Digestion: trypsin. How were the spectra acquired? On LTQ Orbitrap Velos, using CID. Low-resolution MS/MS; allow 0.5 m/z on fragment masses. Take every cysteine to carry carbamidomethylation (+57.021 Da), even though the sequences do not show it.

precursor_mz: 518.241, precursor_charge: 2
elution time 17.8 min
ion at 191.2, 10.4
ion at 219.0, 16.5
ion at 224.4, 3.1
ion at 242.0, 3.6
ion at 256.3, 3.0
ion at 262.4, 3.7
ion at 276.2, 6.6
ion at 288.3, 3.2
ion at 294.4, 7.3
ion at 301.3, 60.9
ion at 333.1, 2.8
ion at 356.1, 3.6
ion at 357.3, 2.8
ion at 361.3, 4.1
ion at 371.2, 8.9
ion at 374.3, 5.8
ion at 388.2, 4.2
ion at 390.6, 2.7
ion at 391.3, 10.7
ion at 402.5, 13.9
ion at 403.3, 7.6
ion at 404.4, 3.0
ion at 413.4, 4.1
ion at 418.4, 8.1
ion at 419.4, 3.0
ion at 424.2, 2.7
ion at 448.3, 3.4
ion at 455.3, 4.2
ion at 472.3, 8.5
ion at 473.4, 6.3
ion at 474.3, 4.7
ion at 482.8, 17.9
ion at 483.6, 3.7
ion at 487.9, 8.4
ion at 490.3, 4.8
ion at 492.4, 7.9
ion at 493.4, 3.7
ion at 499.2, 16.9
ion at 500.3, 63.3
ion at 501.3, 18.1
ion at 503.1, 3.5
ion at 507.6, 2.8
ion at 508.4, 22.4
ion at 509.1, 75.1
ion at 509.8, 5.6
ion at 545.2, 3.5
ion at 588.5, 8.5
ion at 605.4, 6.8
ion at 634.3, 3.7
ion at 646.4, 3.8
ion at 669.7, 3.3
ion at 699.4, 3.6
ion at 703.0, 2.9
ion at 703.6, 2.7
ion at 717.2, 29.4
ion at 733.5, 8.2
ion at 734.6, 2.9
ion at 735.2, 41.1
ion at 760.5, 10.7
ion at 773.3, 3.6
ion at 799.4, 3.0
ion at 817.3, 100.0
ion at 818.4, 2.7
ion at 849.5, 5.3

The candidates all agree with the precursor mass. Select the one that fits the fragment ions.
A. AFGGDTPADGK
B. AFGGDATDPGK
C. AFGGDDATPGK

Answer C: AFGGDDATPGK. For the b and y ions, the match counts are 13 for A, 12 for B and 15 for C.

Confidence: 0.99
Explained peaks: 817.3 -> y9, 509.1 -> parent-H2O^2+, 301.3 -> y3, 735.2 -> b8, 482.8 -> y10^2+, 219.0 -> b2, 402.5 -> y4, 760.5 -> y8, 191.2 -> a2, 588.5 -> y6, 276.2 -> b3, 455.3 -> y5-H2O, 634.3 -> b7, 545.2 -> b6-H2O, 448.3 -> b5, 799.4 -> y9-H2O, 818.4 -> y9 isotope